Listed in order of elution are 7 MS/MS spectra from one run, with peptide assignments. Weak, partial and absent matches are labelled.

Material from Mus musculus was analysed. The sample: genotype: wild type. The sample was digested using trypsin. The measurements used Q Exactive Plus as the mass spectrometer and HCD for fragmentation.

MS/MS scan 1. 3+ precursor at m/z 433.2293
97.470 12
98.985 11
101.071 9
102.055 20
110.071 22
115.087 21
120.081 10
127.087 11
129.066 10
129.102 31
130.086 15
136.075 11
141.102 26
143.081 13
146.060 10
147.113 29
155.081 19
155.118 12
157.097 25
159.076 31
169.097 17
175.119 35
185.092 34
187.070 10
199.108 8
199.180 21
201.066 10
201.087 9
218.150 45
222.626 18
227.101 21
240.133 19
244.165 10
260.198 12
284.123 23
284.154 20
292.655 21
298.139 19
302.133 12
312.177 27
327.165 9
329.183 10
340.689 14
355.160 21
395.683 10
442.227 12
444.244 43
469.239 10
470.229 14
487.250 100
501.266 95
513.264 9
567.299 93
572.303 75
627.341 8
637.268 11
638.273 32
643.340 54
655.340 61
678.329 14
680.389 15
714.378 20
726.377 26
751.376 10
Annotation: 147.113 -> y1 | 218.150 -> y2 | 444.244 -> y4 | 222.626 -> y4++ | 501.266 -> y5 | 572.303 -> y6 | 643.340 -> y7 | 714.378 -> y8 | 487.250 -> b4 | 292.655 -> b5++ | 655.340 -> b6 | 726.377 -> b7 | 129.102 -> y1-H2O | 130.086 -> y1-NH3 | 329.183 -> y3-H2O | 469.239 -> b4-H2O | 627.341 -> a6 | 101.071 -> internal-AG-CO | 115.087 -> internal-AA-CO | 127.087 -> internal-GP-CO | 129.066 -> internal-AG | 141.102 -> internal-AP-CO | 143.081 -> internal-AA | 155.081 -> internal-GP | 169.097 -> internal-AP | 199.108 -> internal-PE-CO | 201.087 -> internal-EA | 227.101 -> internal-PE | 240.133 -> internal-APA | 284.123 -> internal-GPE | 298.139 -> internal-EAP | 302.133 -> internal-TEA | 355.160 -> internal-AGPE | 102.055 -> imm(E)
Proposed sequence: (+57.02)-KTEAPAAAGPEAK (confidence 0.60) or K(+57.02)TEAPAAAGPEAK (confidence 0.15)
The fragments leave the site open.

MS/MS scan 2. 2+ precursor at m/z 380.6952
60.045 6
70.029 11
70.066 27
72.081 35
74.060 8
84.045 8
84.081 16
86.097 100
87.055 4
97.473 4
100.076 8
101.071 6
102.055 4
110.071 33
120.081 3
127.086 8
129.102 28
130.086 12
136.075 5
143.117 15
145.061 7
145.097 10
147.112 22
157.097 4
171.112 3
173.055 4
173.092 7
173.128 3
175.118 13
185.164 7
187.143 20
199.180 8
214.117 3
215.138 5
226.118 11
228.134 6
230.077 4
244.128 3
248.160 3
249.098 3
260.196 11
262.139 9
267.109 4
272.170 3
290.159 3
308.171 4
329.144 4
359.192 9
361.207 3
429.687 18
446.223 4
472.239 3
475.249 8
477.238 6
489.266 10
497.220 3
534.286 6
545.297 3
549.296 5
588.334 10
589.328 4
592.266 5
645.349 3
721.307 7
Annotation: 147.112 -> y1 | 260.196 -> y2 | 489.266 -> y4 | 588.334 -> y5 | 645.349 -> y6 | 173.055 -> b2 | 129.102 -> y1-H2O | 130.086 -> y1-NH3 | 472.239 -> y4-NH3 | 145.061 -> a2 | 244.128 -> a3 | 329.144 -> internal-VND | 72.081 -> imm(V) | 84.081 -> imm(K-NH3) | 86.097 -> imm(L/I) | 87.055 -> imm(N)
Proposed sequence: N(+0.98)GVNDIK (confidence 0.85)
Species: Mus musculus

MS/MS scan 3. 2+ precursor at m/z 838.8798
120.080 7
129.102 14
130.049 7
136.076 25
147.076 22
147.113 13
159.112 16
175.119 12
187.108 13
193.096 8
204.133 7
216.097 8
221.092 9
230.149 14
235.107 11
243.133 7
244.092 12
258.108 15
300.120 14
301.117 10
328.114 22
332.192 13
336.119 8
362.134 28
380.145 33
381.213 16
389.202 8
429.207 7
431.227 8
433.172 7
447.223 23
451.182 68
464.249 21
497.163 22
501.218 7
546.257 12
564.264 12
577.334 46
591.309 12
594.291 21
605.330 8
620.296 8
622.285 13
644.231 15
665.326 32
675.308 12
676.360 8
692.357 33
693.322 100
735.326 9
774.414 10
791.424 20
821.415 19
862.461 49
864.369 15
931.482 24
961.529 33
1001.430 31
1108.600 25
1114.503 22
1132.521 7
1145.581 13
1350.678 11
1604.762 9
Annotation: 175.119 -> y1 | 620.296 -> y5 | 735.326 -> y6 | 864.369 -> y7 | 1001.430 -> y8 | 501.218 -> y8++ | 1114.503 -> y9 | 221.092 -> b2 | 336.119 -> b3 | 193.096 -> a2 | 136.076 -> imm(Y)
Proposed sequence: GYDQVLHEDETTNR (confidence 0.90)
Species: Mus musculus

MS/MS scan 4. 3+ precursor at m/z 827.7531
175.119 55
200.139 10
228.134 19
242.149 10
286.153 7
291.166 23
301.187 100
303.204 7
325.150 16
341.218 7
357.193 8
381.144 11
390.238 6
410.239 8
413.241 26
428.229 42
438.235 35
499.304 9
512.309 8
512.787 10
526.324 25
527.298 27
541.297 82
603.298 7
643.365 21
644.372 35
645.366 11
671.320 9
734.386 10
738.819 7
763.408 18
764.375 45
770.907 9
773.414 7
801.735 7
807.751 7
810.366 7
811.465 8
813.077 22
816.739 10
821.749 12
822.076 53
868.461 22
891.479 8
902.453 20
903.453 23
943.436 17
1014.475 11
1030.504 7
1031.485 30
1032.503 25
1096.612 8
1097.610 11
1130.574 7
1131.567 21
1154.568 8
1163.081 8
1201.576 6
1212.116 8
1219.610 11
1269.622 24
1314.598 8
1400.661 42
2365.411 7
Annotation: 175.119 -> y1 | 286.153 -> y4++ | 868.461 -> y7 | 512.787 -> y8++ | 541.297 -> y9++ | 734.386 -> y13++ | 1163.081 -> y21++ | 671.320 -> b6 | 1014.475 -> b9 | 1400.661 -> b13 | 1154.568 -> y21-NH3++ | 821.749 -> parent-H2O+++ | 822.076 -> parent-NH3+++
Proposed sequence: RQEGAETLELSADGRPVTTH(+57.02)TR (confidence 0.35)

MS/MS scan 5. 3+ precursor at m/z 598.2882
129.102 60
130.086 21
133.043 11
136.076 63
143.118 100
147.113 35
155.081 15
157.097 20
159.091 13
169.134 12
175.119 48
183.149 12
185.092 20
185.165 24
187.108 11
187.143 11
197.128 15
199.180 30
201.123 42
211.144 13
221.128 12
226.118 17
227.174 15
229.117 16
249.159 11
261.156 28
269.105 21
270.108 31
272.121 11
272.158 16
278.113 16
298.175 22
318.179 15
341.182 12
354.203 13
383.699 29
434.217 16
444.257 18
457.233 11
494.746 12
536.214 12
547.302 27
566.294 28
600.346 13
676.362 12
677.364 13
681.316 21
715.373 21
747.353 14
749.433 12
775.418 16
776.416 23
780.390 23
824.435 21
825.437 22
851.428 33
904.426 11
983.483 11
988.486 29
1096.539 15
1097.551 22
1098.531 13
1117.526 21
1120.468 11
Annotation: 175.119 -> y1 | 566.294 -> y4 | 681.316 -> y5 | 780.390 -> y6 | 851.428 -> y7 | 988.486 -> y8 | 494.746 -> y8++ | 1117.526 -> y9 | 747.353 -> y12++ | 143.118 -> a1 | 272.158 -> a2 | 136.076 -> imm(Y)
Proposed sequence: (+57.02)-IEYNVEHAVDYVER (confidence 0.70)

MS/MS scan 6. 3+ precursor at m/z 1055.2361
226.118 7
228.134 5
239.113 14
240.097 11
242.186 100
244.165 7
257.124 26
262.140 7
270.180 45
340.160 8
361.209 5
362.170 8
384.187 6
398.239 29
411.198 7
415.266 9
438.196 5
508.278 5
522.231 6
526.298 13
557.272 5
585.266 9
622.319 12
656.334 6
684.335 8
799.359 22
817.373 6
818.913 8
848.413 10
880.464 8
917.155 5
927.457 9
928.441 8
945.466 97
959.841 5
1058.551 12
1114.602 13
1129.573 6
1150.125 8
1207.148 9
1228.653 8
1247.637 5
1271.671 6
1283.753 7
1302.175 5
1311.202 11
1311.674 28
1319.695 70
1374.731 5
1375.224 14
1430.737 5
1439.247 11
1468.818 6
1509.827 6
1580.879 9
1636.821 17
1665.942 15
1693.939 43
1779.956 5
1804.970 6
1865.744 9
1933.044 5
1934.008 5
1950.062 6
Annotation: 262.140 -> y2 | 361.209 -> y3 | 508.278 -> y4 | 622.319 -> y5 | 848.413 -> y7 | 945.466 -> y8 | 1058.551 -> y9 | 1228.653 -> y11 | 1509.827 -> y14 | 1665.942 -> y15 | 1779.956 -> y16 | 1114.602 -> y20++ | 1150.125 -> y21++ | 1319.695 -> y24++ | 270.180 -> b2 | 398.239 -> b3 | 526.298 -> b4 | 927.457 -> y8-H2O | 928.441 -> y8-NH3 | 1374.731 -> y25-H2O++ | 1375.224 -> y25-NH3++ | 1439.247 -> y26-NH3++ | 242.186 -> a2 | 226.118 -> internal-QP | 228.134 -> internal-VQ | 257.124 -> internal-QQ | 340.160 -> internal-PQN | 362.170 -> internal-FVD | 411.198 -> internal-PQNA | 438.196 -> internal-PPEN | 585.266 -> internal-PPENF | 684.335 -> internal-PPENFV
Proposed sequence: (+57.02)-LVQQPQNASTFINRPALGILPPENFVDK (confidence 0.70)

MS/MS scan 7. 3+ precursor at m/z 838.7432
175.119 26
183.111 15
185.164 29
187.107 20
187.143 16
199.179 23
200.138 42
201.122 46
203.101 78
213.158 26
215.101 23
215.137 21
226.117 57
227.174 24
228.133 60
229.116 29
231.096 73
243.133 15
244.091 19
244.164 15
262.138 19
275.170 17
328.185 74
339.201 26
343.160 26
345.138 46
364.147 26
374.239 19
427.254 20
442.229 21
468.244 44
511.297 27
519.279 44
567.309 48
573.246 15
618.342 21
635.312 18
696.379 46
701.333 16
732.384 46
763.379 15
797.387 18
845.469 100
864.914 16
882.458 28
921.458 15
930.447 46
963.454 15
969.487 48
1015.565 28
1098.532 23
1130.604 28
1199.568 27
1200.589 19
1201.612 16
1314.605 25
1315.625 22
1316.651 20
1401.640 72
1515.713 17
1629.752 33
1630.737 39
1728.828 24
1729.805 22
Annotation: 275.170 -> y2 | 374.239 -> y3 | 511.297 -> y4 | 696.379 -> y6 | 882.458 -> y7 | 969.487 -> y8 | 1098.532 -> y9 | 1199.568 -> y10 | 1314.605 -> y11 | 1401.640 -> y12 | 701.333 -> y12++ | 1629.752 -> y14 | 1728.828 -> y15 | 864.914 -> y15++ | 921.458 -> y16++ | 231.096 -> b2 | 345.138 -> b3 | 573.246 -> b5 | 203.101 -> a2 | 328.185 -> internal-LDV | 343.160 -> internal-NLD | 427.254 -> internal-DVIV | 442.229 -> internal-NLDV
Proposed sequence: TENLDVIVN(+0.98)ISDTESWGQHVQK isolated at M+1 (confidence 0.90)
Species: Mus musculus